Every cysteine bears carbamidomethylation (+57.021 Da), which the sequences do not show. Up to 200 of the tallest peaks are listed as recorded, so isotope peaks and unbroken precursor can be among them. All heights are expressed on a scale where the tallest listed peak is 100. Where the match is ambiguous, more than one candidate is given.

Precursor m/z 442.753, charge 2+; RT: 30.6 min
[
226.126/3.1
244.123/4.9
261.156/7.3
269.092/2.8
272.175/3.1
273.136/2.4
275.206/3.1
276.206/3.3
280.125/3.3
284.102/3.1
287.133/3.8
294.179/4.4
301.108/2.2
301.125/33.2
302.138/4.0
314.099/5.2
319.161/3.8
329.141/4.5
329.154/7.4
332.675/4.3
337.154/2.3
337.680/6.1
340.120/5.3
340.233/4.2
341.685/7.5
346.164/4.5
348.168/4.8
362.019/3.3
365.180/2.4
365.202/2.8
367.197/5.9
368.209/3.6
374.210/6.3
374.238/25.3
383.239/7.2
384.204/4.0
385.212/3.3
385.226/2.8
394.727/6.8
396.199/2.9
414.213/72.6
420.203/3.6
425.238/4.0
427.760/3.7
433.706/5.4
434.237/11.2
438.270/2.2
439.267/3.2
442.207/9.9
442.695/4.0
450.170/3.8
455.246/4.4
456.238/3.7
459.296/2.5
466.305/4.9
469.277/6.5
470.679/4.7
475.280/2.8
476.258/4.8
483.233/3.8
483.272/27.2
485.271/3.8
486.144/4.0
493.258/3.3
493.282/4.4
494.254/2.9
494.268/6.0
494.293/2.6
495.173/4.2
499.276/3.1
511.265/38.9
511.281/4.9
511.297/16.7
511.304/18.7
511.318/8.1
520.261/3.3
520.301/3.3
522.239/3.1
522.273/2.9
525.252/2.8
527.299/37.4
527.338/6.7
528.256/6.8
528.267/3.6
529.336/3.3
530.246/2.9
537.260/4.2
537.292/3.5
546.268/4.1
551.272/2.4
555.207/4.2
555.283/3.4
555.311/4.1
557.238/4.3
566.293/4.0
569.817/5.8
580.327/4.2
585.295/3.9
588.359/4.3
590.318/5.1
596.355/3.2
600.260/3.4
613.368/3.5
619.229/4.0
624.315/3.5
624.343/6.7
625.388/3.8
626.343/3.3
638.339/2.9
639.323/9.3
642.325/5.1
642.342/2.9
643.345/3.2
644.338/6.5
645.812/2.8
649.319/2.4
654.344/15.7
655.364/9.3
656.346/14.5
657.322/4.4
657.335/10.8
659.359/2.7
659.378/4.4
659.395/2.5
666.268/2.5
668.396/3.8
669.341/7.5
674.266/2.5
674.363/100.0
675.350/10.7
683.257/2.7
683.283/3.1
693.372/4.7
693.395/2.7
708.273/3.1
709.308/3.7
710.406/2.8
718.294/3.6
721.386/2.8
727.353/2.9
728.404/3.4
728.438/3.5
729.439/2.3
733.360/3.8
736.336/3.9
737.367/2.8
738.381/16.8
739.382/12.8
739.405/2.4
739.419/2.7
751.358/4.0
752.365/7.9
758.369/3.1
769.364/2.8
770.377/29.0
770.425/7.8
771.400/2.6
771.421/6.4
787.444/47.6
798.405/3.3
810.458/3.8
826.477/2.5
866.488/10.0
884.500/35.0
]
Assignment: PIYHINK - confident, 99%
Elemental formula: C42H65N11O10
Cleavages seen: 6 of 6
Protein: Phosphoenolpyruvate carboxykinase (ATP) (pckA, A0A3M7TBK3)
Location: 331-337
Taxon: Chryseobacterium nematophagum
Precursor neutral mass: 883.491 Da
Order not shown by the fragments: none
Ions assigned: 261.156 y2 | 337.680 y5^2 | 374.210 b3 | 374.238 y3 | 414.213 int(IYH) | 434.237 p-NH3^2 | 483.272 a4 | 493.258 b4-H2O | 494.268 y4-NH3 | 511.265 b4 | 511.297 y4 | 527.299 int(IYHI) | 528.256 int(YHIN) | 596.355 a5 | 624.343 b5 | 657.335 y5-NH3 | 674.363 y5 | 738.381 b6 | 739.382 b6 iso1 | 770.425 y6-NH3 | 787.444 y6 | 884.500 p

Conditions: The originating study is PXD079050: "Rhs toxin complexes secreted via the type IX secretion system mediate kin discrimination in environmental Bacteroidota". Origin (species): Chryseobacterium nematophagum. Overnight culture supernatants were filtered and proteins precipitated with TCA, then digested with trypsin by FASP. Peptides were run by nanoLC on a C18 Aurora column coupled to a timsTOF HT in DDA-PASEF mode. Experimental condition: material: culture supernatant (secreted proteins); time: overnight culture; extract: TCA precipitation. Proteins were digested with trypsin. Note that the instrument was timsTOF HT.